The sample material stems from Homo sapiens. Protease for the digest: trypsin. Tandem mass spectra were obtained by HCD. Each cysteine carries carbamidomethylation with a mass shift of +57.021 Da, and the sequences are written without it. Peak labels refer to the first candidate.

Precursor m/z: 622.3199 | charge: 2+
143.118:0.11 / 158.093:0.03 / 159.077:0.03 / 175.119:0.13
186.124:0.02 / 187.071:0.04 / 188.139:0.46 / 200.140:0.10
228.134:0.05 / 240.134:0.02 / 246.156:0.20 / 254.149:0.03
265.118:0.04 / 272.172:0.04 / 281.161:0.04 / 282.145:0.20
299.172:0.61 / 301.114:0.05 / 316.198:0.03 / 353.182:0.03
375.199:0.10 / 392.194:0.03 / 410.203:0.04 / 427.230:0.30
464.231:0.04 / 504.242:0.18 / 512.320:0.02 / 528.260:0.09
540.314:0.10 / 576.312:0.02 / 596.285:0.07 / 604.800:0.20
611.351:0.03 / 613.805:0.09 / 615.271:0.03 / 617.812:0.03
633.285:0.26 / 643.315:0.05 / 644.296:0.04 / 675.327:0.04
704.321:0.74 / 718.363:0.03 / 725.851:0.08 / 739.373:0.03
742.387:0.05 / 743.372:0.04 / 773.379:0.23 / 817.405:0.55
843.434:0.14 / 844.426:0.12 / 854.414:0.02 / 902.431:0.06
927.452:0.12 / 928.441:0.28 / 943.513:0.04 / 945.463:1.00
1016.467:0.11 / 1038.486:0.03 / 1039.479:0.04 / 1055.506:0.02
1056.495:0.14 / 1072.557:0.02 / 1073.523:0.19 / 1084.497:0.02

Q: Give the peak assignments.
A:
y1 +R: 175.119
y2 +A: 246.156
y3 +E: 375.199
y4 +E: 504.242
y5 +E: 633.285
y6 +A: 704.321
y7 +L: 817.405
y8 +Q: 945.463
y9 +Q: 1073.523
b2 +(+42.01)-KQ: 299.172
b3 +Q: 427.230
b4 +L: 540.314
b5 +A: 611.351
y1-NH3: 158.093
y5-H2O: 615.271
y8-H2O: 927.452
y8-NH3: 928.441
y8-H2O^2+: 464.231
y9-H2O: 1055.506
y9-NH3: 1056.495
y9-H2O^2+: 528.260
b2-H2O: 281.161
b2-NH3: 282.145
b3-NH3: 410.203
a1: 143.118
a4: 512.320
precursor-NH3^2+: 613.805

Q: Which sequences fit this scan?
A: (+42.01)-KQQLAEEEAR (fairly confident); K(+42.01)QQLAEEEAR (doubtful)

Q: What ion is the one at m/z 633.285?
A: m/z 633.285, ion y5, the last 5 residues (EEEAR), charge 1+.

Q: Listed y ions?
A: y1, y2, y3, y4, y5, y6, y7, y8 and y9.

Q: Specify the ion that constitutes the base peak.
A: The ion at m/z 945.463 is y8, corresponding to the last 8 residues (QLAEEEAR), charge 1+.